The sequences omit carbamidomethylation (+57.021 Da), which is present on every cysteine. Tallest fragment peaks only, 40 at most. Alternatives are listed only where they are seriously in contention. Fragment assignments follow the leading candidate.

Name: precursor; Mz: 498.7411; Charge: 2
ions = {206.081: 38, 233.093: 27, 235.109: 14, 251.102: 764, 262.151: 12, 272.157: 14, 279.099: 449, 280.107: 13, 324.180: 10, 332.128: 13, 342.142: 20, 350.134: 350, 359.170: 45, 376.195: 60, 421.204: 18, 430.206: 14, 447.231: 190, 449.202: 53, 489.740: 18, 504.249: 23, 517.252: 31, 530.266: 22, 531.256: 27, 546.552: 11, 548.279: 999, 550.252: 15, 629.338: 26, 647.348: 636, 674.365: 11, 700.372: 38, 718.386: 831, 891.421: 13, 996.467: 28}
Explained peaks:
262.15: y2
376.20: y3
447.23: y4
548.28: y5
647.35: y6
324.18: y6²⁺
718.39: y7
279.10: b2
350.13: b3
449.20: b4
550.25: b5
359.17: y3-NH3
430.21: y4-NH3
530.27: y5-H2O
531.26: y5-NH3
629.34: y6-H2O
700.37: y7-H2O
332.13: b3-H2O
251.10: a2
489.74: p-H2O²⁺
235.11: internal YA
Call: DYAVTANSR
Est. probability: 99%
Other candidates: none
Precursor error: +0.4 ppm | Explained intensity: 95% | Bond coverage: 6 of 8 | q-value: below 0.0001 | Measured neutral mass: 995.468 Da

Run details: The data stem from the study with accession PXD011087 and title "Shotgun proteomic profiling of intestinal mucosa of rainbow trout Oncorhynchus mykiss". Sample organism: Oncorhynchus mykiss. Conditions of this sample: material: posterior intestinal mucosa; treatment: Yersinia ruckeri biotype 2 (A7959-11) bath exposure; time: 3 days post exposure; extract: FASP tryptic digest. Protease used: trypsin. MS/MS acquired on TripleTOF 5600.